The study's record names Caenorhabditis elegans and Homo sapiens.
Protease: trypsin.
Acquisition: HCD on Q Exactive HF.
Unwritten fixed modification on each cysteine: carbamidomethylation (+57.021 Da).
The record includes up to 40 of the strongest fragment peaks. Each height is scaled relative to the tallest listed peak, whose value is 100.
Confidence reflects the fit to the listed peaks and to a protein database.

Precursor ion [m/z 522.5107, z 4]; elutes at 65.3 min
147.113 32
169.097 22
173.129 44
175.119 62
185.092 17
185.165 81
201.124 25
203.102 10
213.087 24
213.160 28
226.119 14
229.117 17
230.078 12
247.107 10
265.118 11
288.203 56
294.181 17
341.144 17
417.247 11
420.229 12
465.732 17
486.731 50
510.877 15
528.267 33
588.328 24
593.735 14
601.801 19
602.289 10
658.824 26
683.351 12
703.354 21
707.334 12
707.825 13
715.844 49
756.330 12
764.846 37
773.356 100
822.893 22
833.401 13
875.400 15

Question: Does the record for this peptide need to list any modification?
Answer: Yes. To report: deamidation on N6.

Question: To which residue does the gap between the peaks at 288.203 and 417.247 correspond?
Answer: The peaks are 129.044 apart, matching glutamate (E) with residue mass 129.043.

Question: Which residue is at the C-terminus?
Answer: Residue: arginine (R).

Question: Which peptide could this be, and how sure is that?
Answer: LVETVN(deam)NNFSERHEEIR (0.95)

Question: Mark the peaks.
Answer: int TV-CO at 173.129, y1 at 175.119, a2 at 185.165, int TV at 201.124, b2 at 213.160, int VE at 229.117, int N(deam)N at 230.078, y2 at 288.203, y3 at 417.247, y6++ at 420.229, y8++ at 528.267, y9++ at 601.801, y10++ at 658.824, y5 at 683.351, y11-NH3++ at 707.334, y11++ at 715.844, y12-NH3++ at 764.846, y12++ at 773.356, y13++ at 822.893

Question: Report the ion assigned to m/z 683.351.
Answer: m/z 683.351, ion y5, the last 5 residues (HEEIR), charge 1+.

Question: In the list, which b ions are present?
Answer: b2.

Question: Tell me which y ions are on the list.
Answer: y1, y2, y3, y5, y6, y8, y9, y10, y11, y12 and y13.